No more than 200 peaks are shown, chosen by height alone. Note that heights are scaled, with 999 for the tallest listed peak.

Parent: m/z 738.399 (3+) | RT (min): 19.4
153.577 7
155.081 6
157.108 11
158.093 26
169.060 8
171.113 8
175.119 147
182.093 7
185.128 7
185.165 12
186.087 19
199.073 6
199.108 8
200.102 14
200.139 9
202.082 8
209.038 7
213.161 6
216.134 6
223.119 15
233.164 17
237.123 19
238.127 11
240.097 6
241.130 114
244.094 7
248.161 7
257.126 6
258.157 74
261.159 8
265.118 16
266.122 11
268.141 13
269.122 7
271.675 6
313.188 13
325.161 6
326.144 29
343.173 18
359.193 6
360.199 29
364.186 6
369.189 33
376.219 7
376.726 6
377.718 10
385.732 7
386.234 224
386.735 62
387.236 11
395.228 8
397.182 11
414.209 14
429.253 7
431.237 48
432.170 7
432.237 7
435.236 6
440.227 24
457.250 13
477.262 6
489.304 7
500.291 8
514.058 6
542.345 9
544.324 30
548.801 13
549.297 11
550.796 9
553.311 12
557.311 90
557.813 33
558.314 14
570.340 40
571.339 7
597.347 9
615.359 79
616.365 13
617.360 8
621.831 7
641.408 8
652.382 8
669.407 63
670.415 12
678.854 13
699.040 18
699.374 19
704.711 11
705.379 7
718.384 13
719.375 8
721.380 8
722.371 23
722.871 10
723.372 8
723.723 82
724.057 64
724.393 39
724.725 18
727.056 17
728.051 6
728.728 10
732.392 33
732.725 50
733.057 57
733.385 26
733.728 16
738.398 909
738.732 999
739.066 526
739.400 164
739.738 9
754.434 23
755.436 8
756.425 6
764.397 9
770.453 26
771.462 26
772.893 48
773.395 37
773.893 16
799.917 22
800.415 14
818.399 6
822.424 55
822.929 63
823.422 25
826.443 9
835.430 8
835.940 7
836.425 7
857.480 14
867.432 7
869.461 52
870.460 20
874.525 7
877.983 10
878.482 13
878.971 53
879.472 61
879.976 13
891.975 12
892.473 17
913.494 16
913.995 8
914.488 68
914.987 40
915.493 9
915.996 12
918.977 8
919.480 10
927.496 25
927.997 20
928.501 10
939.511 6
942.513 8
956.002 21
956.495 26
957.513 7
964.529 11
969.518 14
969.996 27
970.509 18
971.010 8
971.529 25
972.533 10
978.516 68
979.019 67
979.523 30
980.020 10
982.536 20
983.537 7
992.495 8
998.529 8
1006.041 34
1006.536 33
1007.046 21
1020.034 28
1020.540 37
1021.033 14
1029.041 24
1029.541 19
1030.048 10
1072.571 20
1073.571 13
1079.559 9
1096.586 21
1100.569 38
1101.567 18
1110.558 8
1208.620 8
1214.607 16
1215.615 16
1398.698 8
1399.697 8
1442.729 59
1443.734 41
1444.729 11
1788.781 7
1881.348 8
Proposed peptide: TRQALVTSNENLDRALAGQR
P(correct): 99%
Formula: C90H157N33O32 | Protein match: OmpA-like domain-containing protein (NITMOv2_2507, A0A0K2GD97) | Location: 78-97 | Stretches of unproven order: L12-D13
Annotation: y1-H2O 157.108, y1-NH3 158.093, y1 175.119, int. AL 185.128, int. LV-CO 185.165, int. GQ 186.087, int. QA 200.102, int. SN 202.082, int. LV 213.161, b2-NH3 241.130, int. NE 244.094, int. AGQ 257.126, b2 258.157, int. QAL 313.188, y3-NH3 343.173, y3 360.199, b3-NH3 369.189, b7-H2O++ 376.726, y7-NH3++ 377.718, b7++ 385.732, y7++ 386.234, y7++ 13C 386.735, y7++ 13C2 387.236, y4-NH3 414.209, y4 431.237, int. TSNE 432.170, y4 13C 432.237, y8-NH3++ 435.236, b4-NH3 440.227, b4 457.250, b9-H2O++ 477.262, y9++ 500.291, a5 542.345, y5 544.324, y10-NH3++ 548.801, b10++ 550.796, b5-NH3 553.311, y10++ 557.311, y10++ 13C 557.813, y10++ 13C2 558.314, b5 570.340, b5 13C 571.339, y6 615.359, y6 13C 616.365, y11++ 621.831, a6 641.408, b6-NH3 652.382, b6 669.407, b6 13C 670.415, y12++ 678.854, y19+++ 704.711, y13++ 722.371, y13++ 13C 722.871, y13++ 13C2 723.372, precursor-H2O+++ 732.392, precursor-NH3+++ 732.725, precursor-NH3+++ 13C 733.057, precursor-NH3+++ 13C2 733.385, precursor+++ 738.398, precursor+++ 13C 738.732, precursor+++ 13C2 739.066, precursor+++ 13C3 739.400, y7-NH3 754.434, y7-NH3 13C 755.436, b7 770.453, b7 13C 771.462, y14++ 772.893, y14++ 13C 773.395, y14++ 13C2 773.893, b14++ 799.917, b14++ 13C 800.415, y15++ 822.424, y15++ 13C 822.929, b15++ 835.430, b8 857.480, y8-NH3 869.461, y8-NH3 13C 870.460, y16++ 878.971, y16++ 13C 879.472, y16++ 13C2 879.976, b16++ 891.975, b16++ 13C 892.473, y17++ 914.488, y17++ 13C 914.987, y17++ 13C2 915.493, y17++ 13C3 915.996, b17-NH3++ 918.977, b17-NH3++ 13C 919.480, b17++ 927.496, b17++ 13C 927.997, b17++ 13C2 928.501, b18++ 956.002, y18-H2O++ 969.518, y18-NH3++ 969.996, b9 971.529, b9 13C 972.533, y18++ 978.516, y18++ 13C 979.019, y18++ 13C2 979.523, y18++ 13C3 980.020, y9-NH3 982.536, y9-NH3 13C 983.537, b19++ 1020.034, b19++ 13C 1020.540, b19++ 13C2 1021.033, a10 1072.571, a10 13C 1073.571, y10-NH3 1096.586, b10 1100.569, b10 13C 1101.567, b11 1214.607, b11 13C 1215.615, b13 1442.729, b13 13C 1443.734, b13 13C2 1444.729

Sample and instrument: Taxon: Nitrospira moscoviensis. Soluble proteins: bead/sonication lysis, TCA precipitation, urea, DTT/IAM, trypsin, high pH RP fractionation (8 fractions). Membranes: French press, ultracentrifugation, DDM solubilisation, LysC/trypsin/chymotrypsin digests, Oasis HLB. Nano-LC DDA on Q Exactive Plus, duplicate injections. Recorded for this sample: strain: M-1; genome: NZ_CP011801.1; material: cells; medium: NOB mineral salts medium with nitrite; setting: membrane bioreactor, steady state; extract: membrane protein fraction (DDM solubilised). Digestion: trypsin.